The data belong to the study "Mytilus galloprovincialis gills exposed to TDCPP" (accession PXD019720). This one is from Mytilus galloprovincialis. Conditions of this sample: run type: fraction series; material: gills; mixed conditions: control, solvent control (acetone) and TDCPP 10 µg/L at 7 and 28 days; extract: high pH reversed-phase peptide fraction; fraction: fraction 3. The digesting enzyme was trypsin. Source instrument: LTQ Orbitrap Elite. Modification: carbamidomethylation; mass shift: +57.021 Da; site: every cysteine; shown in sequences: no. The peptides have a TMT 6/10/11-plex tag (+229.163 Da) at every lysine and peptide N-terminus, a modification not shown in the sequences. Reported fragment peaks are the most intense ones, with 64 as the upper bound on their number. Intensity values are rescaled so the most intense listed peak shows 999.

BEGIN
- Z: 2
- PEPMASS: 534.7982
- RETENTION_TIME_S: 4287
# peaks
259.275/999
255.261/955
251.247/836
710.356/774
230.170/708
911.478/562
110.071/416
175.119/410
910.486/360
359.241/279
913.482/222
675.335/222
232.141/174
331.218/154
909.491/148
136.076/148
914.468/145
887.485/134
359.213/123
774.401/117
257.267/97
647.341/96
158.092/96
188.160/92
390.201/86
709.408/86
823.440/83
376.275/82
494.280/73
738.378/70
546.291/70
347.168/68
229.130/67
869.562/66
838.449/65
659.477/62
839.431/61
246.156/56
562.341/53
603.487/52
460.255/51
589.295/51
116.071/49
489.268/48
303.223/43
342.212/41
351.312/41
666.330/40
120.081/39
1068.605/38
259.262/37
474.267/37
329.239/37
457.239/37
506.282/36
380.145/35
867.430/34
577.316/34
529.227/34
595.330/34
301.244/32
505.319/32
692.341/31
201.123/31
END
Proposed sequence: TYTDLAR
Est. probability: 99%
Other candidates: nothing close
Molecular formula: C44[13C]4H78N11[15N]O15
Calculated monoisotopic mass: 1067.5814 Da
Mass error: +0.4 ppm
Bonds covered: 6 of 6
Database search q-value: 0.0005
Source protein: Kinesin-like protein (MGAL_10B032452, A0A8B6EJE5)
Protein's organism: Mytilus galloprovincialis
Residues whose order the peaks leave open: none
Annotated peaks: 175.119 (y1) | 246.156 (y2) | 359.241 (y3) | 474.267 (y4) | 738.378 (y6) | 331.218 (b1) | 494.280 (b2) | 595.330 (b3) | 710.356 (b4) | 823.440 (b5) | 158.092 (y1-NH3) | 229.130 (y2-NH3) | 342.212 (y3-NH3) | 457.239 (y4-NH3) | 577.316 (b3-H2O) | 692.341 (b4-H2O) | 303.223 (a1) | 380.145 (internal-YTD) | 136.076 (Y immonium) | 230.170 (intact tag)